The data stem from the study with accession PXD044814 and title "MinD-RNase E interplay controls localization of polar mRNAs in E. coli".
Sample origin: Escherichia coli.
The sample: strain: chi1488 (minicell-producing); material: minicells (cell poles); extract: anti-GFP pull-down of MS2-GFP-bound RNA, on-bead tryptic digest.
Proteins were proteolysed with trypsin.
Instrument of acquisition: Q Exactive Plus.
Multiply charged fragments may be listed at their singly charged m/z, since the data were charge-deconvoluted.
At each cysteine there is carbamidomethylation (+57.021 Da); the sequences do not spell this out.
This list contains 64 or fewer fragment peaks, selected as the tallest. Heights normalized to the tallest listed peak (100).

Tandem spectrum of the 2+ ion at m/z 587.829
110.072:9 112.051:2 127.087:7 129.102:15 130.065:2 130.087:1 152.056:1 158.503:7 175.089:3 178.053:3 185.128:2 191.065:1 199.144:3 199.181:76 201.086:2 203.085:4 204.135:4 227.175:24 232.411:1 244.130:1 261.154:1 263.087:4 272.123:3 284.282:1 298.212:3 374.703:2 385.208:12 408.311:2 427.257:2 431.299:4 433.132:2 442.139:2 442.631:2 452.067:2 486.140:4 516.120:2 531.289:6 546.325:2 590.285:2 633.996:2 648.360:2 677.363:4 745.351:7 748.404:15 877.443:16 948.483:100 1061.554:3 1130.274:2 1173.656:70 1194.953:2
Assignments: y1-H2O = 129.102 | y1-NH3 = 130.087 | internal-AM-CO = 175.089 | internal-IA = 185.128 | a2 = 199.181 | internal-AE = 201.086 | internal-AM = 203.085 | y2 = 204.135 | b2 = 227.175 | internal-DK = 244.130 | internal-AEA = 272.123 | b3 = 298.212 | y7++ = 374.703 | internal-IAEA = 385.208 | b4 = 427.257 | y4 = 431.299 | y10++ = 531.289 | y5 = 546.325 | y6 = 677.363 | y7 = 748.404 | y8 = 877.443 | y9 = 948.483 | y10 = 1061.554
Proposed sequence: LIAEAMDKVGK
ID confidence: 99%
Other contenders: -
Share of listed intensity explained: 68%; Cleavages seen: 8 of 10; Measured neutral mass: 1173.643 Da